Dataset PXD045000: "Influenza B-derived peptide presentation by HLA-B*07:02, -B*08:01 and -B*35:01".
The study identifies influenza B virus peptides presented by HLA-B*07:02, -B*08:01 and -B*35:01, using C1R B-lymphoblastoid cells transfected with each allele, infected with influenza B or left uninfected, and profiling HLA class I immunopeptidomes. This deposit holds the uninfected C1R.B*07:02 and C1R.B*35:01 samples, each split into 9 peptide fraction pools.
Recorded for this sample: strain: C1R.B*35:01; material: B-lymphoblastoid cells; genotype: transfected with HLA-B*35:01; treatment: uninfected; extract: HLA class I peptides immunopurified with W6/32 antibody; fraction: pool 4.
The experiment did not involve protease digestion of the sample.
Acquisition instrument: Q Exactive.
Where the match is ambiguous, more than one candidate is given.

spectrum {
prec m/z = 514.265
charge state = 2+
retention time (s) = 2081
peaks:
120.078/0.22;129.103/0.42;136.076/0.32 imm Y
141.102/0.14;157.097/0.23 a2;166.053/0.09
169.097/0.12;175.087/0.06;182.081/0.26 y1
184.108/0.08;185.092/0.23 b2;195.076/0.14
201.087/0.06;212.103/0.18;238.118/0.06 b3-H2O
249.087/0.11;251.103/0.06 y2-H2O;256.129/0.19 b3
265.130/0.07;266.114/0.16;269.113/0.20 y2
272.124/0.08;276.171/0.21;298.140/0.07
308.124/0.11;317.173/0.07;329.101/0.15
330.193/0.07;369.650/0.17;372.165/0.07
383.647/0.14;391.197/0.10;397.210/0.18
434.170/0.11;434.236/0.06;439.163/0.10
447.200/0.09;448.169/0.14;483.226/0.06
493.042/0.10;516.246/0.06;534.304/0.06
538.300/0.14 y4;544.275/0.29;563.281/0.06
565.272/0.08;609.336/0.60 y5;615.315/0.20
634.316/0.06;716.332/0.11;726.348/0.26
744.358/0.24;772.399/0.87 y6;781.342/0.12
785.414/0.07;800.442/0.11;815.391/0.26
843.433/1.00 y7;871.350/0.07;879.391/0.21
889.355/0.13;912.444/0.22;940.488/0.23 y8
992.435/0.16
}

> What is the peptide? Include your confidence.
{"SPAYAIRSY": 0.99}

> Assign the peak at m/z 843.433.
The ion observed at m/z 843.433 is y7. It represents the last 7 residues (AYAIRSY), charge 1+.